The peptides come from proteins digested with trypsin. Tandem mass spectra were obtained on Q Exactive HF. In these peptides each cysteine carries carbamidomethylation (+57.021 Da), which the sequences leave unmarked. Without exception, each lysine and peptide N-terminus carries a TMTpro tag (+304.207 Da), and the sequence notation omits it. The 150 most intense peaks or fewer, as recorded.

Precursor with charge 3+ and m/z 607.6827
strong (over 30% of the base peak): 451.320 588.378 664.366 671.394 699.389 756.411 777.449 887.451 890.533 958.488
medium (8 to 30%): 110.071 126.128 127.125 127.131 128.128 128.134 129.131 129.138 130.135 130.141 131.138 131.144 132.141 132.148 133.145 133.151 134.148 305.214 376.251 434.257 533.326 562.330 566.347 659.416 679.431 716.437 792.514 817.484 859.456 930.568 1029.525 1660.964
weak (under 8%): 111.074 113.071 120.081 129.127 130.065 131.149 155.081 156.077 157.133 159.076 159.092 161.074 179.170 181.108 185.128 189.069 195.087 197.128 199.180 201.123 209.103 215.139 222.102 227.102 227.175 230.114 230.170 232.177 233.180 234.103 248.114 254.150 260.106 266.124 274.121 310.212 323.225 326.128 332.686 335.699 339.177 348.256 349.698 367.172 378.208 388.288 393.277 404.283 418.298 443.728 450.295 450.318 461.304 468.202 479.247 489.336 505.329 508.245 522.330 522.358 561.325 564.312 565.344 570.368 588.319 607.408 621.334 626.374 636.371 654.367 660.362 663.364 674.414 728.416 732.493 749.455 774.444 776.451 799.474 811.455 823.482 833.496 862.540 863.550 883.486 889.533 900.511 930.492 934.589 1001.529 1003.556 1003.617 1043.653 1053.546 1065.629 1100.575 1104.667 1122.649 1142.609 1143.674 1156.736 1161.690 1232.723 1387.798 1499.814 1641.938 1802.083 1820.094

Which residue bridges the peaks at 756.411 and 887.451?
Between the peaks lies a gap of 131.040, matching methionine (M), for which the residue mass is 131.040.

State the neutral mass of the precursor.
1820.026 Da, i.e. (m/z − 1.00728) × 3.

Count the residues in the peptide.
Length: 11 residues.

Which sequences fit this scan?
AWHGMAALLDK
Confidence: 99%
Runners-up: none

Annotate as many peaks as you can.
mz,ion
451.320,y(1)
566.347,y(2)
679.431,y(3)
792.514,y(4)
863.550,y(5)
934.589,y(6)
1065.629,y(7)
1122.649,y(8)
376.251,b(1)
562.330,b(2)
699.389,b(3)
756.411,b(4)
887.451,b(5)
958.488,b(6)
1029.525,b(7)
1142.609,b(8)
348.256,a(1)
671.394,a(3)
728.416,a(4)
859.456,a(5)
930.492,a(6)
1001.529,a(7)
157.133,int AL-CO
161.074,int GM-CO
185.128,int AL
189.069,int GM
195.087,int HG
199.180,int LL-CO
227.175,int LL
260.106,int GMA
274.121,int MAA
326.128,int HGM
110.071,imm(H)
159.092,imm(W)
305.214,whole tag
126.128,reporter
127.125,reporter
127.131,reporter
128.128,reporter
128.134,reporter
129.127,reporter
129.131,reporter
129.138,reporter
130.135,reporter
130.141,reporter
131.138,reporter
131.144,reporter
131.149,reporter
132.141,reporter
132.148,reporter
133.145,reporter
133.151,reporter
134.148,reporter
111.074,imm(H)+i
Further peaks fit a co-eluting peptide: EVMILITGAHK [z=3] - b(2) 533.326, y(2) 588.378, y(3) 659.416, b(3) 664.366, y(4) 716.437, b(4) 777.449, y(5) 817.484, b(5) 890.533, y(6) 930.568, b(6) 1003.617, y(7) 1043.653, b(7) 1104.667, y(8) 1156.736, b(8) 1161.690, b(9) 1232.723